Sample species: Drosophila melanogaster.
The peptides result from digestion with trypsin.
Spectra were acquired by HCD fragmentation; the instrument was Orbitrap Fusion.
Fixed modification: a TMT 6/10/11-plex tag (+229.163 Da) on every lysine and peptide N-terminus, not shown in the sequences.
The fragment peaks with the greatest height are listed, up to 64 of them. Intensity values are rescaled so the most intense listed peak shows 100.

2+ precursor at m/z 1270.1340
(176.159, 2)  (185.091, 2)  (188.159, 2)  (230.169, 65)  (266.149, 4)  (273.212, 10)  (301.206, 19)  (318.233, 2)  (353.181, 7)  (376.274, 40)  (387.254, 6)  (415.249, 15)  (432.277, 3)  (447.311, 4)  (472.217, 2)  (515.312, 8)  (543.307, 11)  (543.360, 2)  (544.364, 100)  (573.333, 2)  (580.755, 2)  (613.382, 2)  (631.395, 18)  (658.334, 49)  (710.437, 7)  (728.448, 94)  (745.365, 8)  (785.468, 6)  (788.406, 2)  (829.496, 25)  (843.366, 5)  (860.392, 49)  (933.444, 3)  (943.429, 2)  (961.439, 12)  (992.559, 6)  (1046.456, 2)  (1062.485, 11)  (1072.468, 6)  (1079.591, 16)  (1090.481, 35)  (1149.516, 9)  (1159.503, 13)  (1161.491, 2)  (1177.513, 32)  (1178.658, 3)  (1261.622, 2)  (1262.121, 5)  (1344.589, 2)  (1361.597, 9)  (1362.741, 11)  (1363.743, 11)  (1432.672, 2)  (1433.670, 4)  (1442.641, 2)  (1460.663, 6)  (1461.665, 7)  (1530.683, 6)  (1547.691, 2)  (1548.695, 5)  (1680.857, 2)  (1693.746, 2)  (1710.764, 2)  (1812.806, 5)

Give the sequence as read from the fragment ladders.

The precursor ion (m/z 1270.1340, charge 2+) has a neutral mass of 2538.253 Da.

y series read C-terminus first; origin at water plus a proton (19.018):
y1 376.274: +357.256 = K(+229.16)
y2 447.311: +71.037 = A
y3 544.364: +97.053 = P
y4 631.395: +87.031 = S
y5 728.448: +97.053 = P
y6 829.496: +101.048 = T
y7 992.559: +163.063 = Y
y8 1079.591: +87.032 = S
y9 1178.658: +99.067 = V
y11 1362.741: +184.083 = a gap that may be P + S (this step gives no order)
Between the last y ion and the whole peptide (MH+): 1176.52 = unidentified residues

b series, N-terminal end first, starting from the mass of a proton (1.007):
b1 301.206: +300.199 = A with the terminal +229.16
b2 415.249: +114.043 = N
b3 543.307: +128.058 = Q
b4 658.334: +115.027 = D
b5 745.365: +87.031 = S
b6 860.392: +115.027 = D
b7 961.439: +101.047 = T
b8 1090.481: +129.042 = E
b9 1177.513: +87.032 = S
b11 1361.597: +184.084 = a gap that may be P + S (this step gives no order)
b12 1460.663: +99.066 = V
b13 1547.691: +87.028 = S
b14 1710.764: +163.073 = Y

What the steps support is ANQDSDTES<184.084>VSYTPSPAK; they leave the rest open.

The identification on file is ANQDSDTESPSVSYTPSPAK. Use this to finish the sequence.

184.084 = PS (calculated 184.085)
Total: 2538.249 Da calculated, 2538.253 Da from the precursor.

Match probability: 99%
Fragment ions: 376.274 = y1, 447.311 = y2, 544.364 = y3, 631.395 = y4, 728.448 = y5, 829.496 = y6, 992.559 = y7, 1079.591 = y8, 1178.658 = y9, 1362.741 = y11, 301.206 = b1, 415.249 = b2, 543.307 = b3, 658.334 = b4, 745.365 = b5, 860.392 = b6, 961.439 = b7, 1090.481 = b8, 1177.513 = b9, 1361.597 = b11, 1460.663 = b12, 1547.691 = b13, 1710.764 = b14, 613.382 = y4-H2O, 710.437 = y5-H2O, 843.366 = b6-NH3, 943.429 = b7-H2O, 1072.468 = b8-H2O, 1159.503 = b9-H2O, 1530.683 = b13-NH3, 1693.746 = b14-NH3, 273.212 = a1, 387.254 = a2, 515.312 = a3, 933.444 = a7, 1062.485 = a8, 1149.516 = a9, 1432.672 = a12, 1261.622 = p-NH3^2, 185.091 = SP internal, 353.181 = PSPA internal, 230.169 = whole tag, 1262.121 = p-NH3^2 isotope, 1363.743 = y11 isotope, 1461.665 = b12 isotope